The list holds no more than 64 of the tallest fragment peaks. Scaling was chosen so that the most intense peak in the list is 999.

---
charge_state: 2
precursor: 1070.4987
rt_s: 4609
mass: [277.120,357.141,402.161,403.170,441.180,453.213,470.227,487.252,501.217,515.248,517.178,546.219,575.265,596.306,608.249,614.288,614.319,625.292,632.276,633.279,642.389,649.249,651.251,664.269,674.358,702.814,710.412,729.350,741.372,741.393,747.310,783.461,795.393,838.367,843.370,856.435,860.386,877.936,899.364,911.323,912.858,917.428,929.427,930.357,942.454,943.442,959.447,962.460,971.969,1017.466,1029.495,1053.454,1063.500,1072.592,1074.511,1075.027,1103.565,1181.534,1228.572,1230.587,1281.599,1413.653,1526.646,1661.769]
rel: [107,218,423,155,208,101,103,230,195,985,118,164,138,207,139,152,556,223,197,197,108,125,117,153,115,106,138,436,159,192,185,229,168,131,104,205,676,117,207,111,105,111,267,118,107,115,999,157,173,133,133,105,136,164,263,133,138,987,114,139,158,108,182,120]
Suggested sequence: SGDAAIVDMVPGKPM[Oxidation]C[Propionamide]VESF (prob. 0.50); or SGDAAIVDMVPGKP[Oxidation]MC[Propionamide]VESF (prob. 0.15); or SGDAAIVDMVP[Oxidation]GKPMC[Propionamide]VESF (prob. 0.10)
The site of the modification is ambiguous.
Precursor neutral mass: 2138.983 Da
Fragment matches (top candidate): b10 = 959.447, y10 = 1181.534, b6 = 515.248, b9 = 860.386, b7 = 614.319, b8 = 729.350, b5 = 402.161, a6 = 487.252, b7-H2O = 596.306, y7 = 899.364, y13 = 1526.646

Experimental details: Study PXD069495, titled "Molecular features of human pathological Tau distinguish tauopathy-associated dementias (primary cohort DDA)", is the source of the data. Sample organism: Homo sapiens. Sample conditions: material: cerebral cortex; clinical group: Alzheimer disease; extract: sarkosyl-insoluble fraction. The digesting enzyme was trypsin. Instrument of acquisition: timsTOF Pro.